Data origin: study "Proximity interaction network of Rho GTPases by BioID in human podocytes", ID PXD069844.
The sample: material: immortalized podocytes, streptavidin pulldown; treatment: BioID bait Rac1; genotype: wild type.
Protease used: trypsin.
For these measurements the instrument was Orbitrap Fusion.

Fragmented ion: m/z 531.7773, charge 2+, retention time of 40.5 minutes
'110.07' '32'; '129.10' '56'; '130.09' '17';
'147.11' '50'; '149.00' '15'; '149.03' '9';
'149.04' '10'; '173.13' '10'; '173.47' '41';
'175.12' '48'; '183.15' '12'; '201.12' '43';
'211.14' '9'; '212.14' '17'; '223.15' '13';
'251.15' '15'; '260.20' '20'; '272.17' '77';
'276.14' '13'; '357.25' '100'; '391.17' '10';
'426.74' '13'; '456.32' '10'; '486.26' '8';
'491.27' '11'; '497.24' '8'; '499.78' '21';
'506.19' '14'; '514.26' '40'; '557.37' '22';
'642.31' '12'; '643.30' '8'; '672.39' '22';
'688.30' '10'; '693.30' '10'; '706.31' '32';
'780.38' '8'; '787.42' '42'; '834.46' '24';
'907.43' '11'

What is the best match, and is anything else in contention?
M(ox)KDN(deam)TVPLK
Match confidence: 99%

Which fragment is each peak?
{"129.10": "y1-18", "130.09": "y1-17", "147.11": "y1", "212.14": "b2-64", "260.20": "y2", "276.14": "b2", "357.25": "y3", "391.17": "b3", "456.32": "y4", "499.78": "p-64^2+", "506.19": "b4", "557.37": "y5", "642.31": "b6-64", "672.39": "y6", "688.30": "b6-18", "706.31": "b6", "787.42": "y7"}

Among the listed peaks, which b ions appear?
b2, b3, b4 and b6.